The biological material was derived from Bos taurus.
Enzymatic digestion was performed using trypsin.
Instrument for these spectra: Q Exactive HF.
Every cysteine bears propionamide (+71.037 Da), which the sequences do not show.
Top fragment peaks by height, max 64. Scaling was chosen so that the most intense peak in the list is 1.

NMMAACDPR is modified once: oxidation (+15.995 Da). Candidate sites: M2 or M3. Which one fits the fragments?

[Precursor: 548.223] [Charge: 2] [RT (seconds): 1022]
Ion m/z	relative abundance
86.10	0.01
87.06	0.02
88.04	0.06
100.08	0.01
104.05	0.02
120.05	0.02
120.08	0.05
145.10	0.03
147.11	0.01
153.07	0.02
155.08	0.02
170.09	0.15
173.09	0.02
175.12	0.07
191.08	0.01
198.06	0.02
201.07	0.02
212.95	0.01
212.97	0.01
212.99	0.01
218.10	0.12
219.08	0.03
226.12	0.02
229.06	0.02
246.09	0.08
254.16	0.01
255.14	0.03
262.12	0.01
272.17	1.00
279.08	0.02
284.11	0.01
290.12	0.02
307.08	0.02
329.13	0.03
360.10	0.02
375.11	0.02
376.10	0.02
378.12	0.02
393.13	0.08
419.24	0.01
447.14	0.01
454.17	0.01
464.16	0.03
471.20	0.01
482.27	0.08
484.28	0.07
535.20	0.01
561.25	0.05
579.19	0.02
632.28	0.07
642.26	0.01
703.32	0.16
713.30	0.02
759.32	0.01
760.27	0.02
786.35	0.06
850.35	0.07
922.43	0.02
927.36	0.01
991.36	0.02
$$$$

The ions b2 at 246.09 and y7 at 850.35 fit M3 and not M2. The modified site is M3, giving NMM[Oxidation]AACDPR.

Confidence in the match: 99%
Peak identities:
mz,ion
175.12,y1
272.17,y2
561.25,y4
632.28,y5
703.32,y6
850.35,y7
246.09,b2
393.13,b3
464.16,b4
535.20,b5
254.16,y2-H2O
255.14,y2-NH3
786.35,y7-CH4SO
229.06,b2-NH3
329.13,b3-CH4SO
375.11,b3-H2O
376.10,b3-NH3
447.14,b4-NH3
471.20,b5-CH4SO
760.27,b7-CH4SO
87.06,a1
218.10,a2
191.08,internal M[Oxidation]A-CO
219.08,internal M[Oxidation]A
279.08,internal MM[Oxidation]
290.12,internal M[Oxidation]AA
88.04,Imm-D
104.05,Imm-M